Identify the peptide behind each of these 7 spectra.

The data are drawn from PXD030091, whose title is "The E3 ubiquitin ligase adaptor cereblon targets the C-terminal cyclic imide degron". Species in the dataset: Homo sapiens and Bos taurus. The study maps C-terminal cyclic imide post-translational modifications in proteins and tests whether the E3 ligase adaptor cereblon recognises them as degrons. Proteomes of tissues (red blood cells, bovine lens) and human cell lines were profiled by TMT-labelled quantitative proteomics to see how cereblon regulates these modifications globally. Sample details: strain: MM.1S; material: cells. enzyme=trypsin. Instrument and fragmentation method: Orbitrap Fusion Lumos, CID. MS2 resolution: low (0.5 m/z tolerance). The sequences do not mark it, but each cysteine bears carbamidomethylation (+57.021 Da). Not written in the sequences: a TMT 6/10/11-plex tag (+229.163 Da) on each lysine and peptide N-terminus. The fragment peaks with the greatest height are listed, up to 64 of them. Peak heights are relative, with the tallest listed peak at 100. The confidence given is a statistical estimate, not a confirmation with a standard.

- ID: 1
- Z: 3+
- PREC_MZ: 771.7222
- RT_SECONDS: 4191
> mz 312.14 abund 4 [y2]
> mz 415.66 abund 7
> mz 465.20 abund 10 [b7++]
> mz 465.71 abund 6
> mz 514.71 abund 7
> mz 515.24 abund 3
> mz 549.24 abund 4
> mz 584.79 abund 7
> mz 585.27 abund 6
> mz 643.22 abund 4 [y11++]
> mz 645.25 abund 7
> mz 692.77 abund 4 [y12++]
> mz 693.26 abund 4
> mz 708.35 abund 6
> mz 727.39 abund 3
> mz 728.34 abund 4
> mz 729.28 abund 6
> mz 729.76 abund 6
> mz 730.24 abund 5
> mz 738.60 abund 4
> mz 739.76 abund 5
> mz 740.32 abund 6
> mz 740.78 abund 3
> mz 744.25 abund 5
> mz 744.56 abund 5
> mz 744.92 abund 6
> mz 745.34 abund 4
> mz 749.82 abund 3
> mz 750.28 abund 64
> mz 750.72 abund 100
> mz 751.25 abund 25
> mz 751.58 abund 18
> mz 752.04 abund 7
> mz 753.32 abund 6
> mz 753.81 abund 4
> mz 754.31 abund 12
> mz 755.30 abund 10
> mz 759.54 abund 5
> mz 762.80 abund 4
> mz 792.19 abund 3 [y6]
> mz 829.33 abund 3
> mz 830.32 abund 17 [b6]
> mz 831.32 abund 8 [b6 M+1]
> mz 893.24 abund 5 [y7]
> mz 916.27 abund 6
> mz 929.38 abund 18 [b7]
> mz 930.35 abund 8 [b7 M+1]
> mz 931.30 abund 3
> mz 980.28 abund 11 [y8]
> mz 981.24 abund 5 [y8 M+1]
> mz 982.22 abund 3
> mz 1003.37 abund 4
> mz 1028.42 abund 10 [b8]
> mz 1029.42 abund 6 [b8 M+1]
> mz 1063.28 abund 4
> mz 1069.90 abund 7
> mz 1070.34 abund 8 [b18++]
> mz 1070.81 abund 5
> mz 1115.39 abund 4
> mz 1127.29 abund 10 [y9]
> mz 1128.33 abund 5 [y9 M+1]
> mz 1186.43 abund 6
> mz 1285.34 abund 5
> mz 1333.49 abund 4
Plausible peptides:
* LSNTQGVVSAFSTM[Oxidation]M[Oxidation]SVHR: 0.99
Species: Homo sapiens
Residues the ladder does not order: L1-G6, S9-A10, M14-V17

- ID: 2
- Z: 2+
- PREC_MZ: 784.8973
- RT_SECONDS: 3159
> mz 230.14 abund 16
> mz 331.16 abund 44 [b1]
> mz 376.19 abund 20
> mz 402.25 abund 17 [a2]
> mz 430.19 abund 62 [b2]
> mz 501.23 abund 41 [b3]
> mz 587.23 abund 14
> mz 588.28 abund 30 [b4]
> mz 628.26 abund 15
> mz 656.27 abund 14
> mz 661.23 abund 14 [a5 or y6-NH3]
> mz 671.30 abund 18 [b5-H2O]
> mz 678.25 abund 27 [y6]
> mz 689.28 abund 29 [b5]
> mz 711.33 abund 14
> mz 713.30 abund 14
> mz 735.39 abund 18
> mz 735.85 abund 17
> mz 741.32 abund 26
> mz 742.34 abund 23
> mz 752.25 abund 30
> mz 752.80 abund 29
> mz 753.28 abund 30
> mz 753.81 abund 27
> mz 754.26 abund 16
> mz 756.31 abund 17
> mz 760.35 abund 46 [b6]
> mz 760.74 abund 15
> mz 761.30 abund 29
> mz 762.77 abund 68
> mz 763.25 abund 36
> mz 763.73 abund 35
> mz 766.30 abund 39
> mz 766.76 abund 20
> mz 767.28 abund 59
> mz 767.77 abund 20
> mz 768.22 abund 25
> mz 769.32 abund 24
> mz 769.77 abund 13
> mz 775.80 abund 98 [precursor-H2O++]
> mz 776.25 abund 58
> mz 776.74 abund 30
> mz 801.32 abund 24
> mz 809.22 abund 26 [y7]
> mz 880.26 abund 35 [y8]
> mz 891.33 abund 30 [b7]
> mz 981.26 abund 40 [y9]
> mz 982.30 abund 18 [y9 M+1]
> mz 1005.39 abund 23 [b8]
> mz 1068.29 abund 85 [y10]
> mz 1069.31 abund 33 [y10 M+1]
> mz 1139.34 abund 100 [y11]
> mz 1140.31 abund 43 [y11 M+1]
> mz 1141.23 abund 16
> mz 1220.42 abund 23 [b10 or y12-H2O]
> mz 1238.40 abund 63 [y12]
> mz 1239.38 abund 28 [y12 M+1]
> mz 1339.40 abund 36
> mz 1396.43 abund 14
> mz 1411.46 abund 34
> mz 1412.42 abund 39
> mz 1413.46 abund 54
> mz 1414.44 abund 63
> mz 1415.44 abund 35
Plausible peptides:
* TVASTAMNSQSSR: 0.99
Residues the ladder does not order: S9-R13

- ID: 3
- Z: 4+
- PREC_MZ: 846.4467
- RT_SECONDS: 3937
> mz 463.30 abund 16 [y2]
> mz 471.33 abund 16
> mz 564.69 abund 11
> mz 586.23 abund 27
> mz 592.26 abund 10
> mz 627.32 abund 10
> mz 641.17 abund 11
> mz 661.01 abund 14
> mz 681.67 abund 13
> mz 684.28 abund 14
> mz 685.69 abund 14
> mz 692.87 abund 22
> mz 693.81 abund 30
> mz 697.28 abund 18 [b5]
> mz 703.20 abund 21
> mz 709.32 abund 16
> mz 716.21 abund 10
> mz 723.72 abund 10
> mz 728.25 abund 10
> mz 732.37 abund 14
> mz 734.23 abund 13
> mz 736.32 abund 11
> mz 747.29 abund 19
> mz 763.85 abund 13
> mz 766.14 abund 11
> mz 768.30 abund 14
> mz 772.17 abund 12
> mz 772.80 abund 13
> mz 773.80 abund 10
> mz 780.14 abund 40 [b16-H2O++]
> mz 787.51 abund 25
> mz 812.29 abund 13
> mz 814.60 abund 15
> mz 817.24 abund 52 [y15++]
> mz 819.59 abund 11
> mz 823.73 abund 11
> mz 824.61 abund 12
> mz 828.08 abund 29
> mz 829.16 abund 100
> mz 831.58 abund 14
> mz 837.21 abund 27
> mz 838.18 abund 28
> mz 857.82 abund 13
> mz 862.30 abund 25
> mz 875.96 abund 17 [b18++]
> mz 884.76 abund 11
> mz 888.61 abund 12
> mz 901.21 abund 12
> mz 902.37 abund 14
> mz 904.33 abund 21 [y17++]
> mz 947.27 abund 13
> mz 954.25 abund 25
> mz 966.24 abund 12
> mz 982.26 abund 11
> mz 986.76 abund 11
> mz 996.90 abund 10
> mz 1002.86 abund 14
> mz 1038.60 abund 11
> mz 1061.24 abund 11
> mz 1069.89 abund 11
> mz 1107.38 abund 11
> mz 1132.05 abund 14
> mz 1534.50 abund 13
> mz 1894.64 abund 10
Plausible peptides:
* VLAALAASSGSSSASSSSAPVAASSGQATTQSK: 0.90
Species: Homo sapiens
Residues the ladder does not order: V1-L5, A6-S16, A19-Q31, S32-K33

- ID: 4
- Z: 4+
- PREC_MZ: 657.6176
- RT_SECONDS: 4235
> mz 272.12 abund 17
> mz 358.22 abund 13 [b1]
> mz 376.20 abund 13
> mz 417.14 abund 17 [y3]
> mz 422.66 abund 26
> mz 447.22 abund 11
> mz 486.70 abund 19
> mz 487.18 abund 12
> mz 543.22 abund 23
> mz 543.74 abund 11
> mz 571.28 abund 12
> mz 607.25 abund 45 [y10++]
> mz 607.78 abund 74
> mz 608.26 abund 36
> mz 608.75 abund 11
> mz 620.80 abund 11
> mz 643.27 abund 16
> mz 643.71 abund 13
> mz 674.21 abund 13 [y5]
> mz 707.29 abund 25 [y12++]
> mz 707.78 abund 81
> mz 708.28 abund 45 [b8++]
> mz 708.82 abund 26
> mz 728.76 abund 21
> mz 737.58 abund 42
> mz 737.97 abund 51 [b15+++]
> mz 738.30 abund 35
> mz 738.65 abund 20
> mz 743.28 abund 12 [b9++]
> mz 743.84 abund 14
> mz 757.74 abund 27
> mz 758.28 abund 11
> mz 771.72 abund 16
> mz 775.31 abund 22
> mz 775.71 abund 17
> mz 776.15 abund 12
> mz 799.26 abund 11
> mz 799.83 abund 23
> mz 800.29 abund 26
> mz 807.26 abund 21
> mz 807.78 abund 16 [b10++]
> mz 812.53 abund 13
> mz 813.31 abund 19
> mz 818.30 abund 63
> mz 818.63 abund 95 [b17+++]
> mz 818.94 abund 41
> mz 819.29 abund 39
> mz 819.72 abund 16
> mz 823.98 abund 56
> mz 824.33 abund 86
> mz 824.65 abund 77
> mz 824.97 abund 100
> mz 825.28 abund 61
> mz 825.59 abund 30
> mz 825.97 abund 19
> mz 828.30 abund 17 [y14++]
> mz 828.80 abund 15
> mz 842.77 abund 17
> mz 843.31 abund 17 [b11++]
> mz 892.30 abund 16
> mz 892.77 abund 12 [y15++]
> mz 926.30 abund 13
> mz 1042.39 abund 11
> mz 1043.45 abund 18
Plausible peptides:
* QKEQLEAEAQALRQELER: 0.99
Species: Homo sapiens
Residues the ladder does not order: K2-E3, L5-E6, A7-E8, L12-R13, Q14-E15, L16-E17

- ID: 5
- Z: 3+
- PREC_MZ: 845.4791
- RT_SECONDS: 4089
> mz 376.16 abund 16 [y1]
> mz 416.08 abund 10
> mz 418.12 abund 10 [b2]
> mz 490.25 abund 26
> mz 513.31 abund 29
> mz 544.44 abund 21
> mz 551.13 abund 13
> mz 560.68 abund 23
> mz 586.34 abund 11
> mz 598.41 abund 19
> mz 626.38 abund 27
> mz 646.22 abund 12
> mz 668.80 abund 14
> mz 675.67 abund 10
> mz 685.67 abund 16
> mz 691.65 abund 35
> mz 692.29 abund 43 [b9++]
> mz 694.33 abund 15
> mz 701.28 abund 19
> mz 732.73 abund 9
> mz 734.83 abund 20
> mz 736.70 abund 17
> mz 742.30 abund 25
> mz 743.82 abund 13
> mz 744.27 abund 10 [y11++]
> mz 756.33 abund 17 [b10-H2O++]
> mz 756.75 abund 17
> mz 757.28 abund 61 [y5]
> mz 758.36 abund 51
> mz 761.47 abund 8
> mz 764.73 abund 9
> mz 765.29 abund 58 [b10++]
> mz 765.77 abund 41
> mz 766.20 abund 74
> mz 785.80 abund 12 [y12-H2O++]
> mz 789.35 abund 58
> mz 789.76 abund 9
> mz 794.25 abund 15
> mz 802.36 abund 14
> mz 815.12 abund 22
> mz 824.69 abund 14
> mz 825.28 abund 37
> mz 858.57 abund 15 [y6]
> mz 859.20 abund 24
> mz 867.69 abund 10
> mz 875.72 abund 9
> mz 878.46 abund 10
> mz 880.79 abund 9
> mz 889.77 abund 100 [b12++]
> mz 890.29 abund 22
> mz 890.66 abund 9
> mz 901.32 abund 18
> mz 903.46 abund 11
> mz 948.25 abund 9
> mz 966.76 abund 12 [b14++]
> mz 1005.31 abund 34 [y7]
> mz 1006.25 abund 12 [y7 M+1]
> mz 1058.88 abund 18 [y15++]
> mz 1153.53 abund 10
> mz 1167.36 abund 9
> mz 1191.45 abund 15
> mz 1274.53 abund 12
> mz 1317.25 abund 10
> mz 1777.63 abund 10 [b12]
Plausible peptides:
* STNKGTAYTFFTPGNLK: 0.99
Residues the ladder does not order: S1-T2, N3-T6, A7-T9, P13-G14, N15-L16

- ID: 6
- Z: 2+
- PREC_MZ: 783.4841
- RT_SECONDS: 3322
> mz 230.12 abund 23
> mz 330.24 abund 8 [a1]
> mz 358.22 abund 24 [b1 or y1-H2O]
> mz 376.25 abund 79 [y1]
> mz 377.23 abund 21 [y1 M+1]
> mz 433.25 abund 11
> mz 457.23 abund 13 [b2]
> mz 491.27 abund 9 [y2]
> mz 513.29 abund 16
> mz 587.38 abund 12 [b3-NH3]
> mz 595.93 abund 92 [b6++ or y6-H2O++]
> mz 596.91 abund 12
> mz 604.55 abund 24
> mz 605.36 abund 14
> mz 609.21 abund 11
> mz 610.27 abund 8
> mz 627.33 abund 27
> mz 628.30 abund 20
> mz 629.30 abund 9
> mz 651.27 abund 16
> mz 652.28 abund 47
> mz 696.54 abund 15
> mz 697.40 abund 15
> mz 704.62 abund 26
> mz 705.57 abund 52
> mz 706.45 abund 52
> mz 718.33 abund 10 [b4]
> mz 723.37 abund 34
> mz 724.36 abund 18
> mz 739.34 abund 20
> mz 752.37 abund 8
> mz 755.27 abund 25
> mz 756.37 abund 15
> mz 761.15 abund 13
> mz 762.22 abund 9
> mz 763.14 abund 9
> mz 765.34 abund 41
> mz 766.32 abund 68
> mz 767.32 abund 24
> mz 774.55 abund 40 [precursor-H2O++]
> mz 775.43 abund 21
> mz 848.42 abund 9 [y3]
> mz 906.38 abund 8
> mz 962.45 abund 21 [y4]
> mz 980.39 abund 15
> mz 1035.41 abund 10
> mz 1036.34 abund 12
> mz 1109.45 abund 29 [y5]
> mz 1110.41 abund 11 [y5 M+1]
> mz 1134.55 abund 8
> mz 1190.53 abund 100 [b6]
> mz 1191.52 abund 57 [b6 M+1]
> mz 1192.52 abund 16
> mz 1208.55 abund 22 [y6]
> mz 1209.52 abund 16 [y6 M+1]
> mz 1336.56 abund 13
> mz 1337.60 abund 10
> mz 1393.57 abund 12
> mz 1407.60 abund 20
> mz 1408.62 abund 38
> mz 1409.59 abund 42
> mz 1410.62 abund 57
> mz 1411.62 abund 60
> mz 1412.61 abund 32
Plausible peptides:
* QVFNKDK: 0.99
Residues the ladder does not order: none

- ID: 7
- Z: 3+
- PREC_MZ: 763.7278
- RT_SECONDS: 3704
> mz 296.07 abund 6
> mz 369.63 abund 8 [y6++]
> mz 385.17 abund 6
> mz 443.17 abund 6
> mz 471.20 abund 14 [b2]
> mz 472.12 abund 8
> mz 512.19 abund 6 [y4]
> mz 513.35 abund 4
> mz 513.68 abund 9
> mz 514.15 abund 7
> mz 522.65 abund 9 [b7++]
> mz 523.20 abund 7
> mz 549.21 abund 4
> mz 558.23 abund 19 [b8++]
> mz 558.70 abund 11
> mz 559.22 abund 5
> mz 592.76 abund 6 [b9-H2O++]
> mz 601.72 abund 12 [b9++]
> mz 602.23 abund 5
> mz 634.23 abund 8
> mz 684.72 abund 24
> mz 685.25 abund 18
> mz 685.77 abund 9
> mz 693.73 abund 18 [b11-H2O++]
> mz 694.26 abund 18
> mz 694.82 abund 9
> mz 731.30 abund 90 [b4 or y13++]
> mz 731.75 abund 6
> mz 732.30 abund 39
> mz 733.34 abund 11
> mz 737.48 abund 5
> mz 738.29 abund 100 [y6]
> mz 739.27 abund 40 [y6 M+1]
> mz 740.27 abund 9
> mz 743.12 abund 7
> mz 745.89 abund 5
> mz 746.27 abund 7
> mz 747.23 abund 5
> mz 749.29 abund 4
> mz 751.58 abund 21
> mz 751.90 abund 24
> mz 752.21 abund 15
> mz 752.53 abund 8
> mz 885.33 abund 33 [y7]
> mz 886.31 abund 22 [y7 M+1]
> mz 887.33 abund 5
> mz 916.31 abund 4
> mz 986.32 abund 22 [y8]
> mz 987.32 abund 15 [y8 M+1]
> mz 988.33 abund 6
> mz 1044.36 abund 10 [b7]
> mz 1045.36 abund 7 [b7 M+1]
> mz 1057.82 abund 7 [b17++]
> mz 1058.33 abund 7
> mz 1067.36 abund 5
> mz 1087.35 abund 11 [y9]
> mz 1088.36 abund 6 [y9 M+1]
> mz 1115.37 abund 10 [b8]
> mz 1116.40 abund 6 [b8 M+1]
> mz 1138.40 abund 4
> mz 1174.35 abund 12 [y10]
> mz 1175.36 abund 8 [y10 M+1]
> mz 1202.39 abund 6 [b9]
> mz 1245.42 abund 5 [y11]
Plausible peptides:
* QLPYPSEASTTFPESHLR: 0.99
Species: Homo sapiens
Residues the ladder does not order: Q1-L2, P3-E7, P13-E14, S15-L17